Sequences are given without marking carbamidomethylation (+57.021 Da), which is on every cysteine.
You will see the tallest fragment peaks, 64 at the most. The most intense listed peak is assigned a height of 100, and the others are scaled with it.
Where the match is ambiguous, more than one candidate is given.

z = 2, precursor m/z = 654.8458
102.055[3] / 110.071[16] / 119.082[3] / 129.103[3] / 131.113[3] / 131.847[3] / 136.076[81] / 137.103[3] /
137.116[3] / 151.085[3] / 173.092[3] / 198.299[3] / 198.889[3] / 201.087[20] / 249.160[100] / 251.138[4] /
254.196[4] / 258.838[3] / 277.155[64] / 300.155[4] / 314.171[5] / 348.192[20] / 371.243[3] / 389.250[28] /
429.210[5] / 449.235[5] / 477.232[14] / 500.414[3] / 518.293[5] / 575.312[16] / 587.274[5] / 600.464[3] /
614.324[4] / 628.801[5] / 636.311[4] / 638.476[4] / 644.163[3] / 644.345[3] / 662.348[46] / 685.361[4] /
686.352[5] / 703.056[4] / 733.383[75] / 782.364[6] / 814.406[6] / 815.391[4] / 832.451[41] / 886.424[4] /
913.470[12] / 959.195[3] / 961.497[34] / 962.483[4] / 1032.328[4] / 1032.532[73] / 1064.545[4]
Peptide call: YLAEVASGEKKN - confident, 99%
Monoisotopic mass: 1307.6721 Da
Error: +3.8 ppm
Explained intensity: 80%
Bond coverage: 8 of 11
Neutral mass: 1307.677 Da
Ions assigned: y3 = 389.250, y4 = 518.293, y5 = 575.312, y6 = 662.348, y7 = 733.383, y8 = 832.451, y9 = 961.497, y10 = 1032.532, b2 = 277.155, b3 = 348.192, b4 = 477.232, a2 = 249.160, int(AE-CO) = 173.092, int(AE) = 201.087, int(AEV) = 300.155, int(LAE) = 314.171, imm E = 102.055, imm Y = 136.076

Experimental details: In terms of species, the sample is from Homo sapiens. Sample details: extract: diGly (K-epsilon-GG) ubiquitin remnant enrichment; method: triplex SILAC (light/medium/heavy), basic reversed-phase fractionation, Q Exactive; silac mix: light DMSO, medium lenalidomide 1 uM, heavy lenalidomide 10 uM; fraction: 2. For these spectra the fragmentation method was HCD.